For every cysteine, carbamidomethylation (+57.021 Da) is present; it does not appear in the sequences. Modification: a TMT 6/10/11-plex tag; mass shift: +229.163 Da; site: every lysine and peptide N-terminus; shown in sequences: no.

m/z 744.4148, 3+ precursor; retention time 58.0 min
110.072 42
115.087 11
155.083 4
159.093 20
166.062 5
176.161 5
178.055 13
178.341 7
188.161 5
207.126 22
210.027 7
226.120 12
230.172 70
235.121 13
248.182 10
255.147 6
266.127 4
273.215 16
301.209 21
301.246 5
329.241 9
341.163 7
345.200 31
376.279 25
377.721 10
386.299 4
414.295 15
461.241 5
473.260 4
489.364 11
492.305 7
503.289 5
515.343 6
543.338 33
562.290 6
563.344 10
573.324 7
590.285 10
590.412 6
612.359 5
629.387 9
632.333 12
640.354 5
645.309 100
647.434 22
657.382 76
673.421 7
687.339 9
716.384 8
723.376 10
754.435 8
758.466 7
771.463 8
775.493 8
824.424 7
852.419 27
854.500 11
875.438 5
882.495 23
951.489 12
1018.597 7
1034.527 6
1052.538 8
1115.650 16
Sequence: ALENPQPHPGWQGTLK
How sure: 99%
Modifications: only the fixed ones
Calculated mass: 2230.2264 Da
Mass error: -1.7 ppm
Share of listed intensity explained: 56%
Bonds covered: 13 of 15
From protein: Bile salt-activated lipase (CEL, P19835)
Organism: Homo sapiens
Stretches of unproven order: P7-H8, G10-W11
Fragment ions:
ion	m/z
imm. H	110.072
int PG	155.083
imm. W	159.093
int PH-CO	207.126
int PQ	226.120
cleaved tag	230.172
int PH	235.121
a(1)	273.215
b(1)	301.209
int PGW	341.163
y(1)	376.279
a(2)	386.299
b(2)	414.295
y(2)	489.364
a(3)	515.343
b(3)	543.338
y(3)	590.412
a(4)	629.387
b(4)-NH3	640.354
y(4)	647.434
b(4)	657.382
b(5)	754.435
y(5)-NH3	758.466
y(5)	775.493
a(6)	854.500
b(6)	882.495
y(7)	1018.597
y(8)	1115.650

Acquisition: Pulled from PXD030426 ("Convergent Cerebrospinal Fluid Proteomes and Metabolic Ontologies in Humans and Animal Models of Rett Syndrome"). The study's record names Homo sapiens and Rattus norvegicus. The protease used was trypsin. The instrument in this experiment was Orbitrap Fusion Lumos; ions were fragmented by HCD.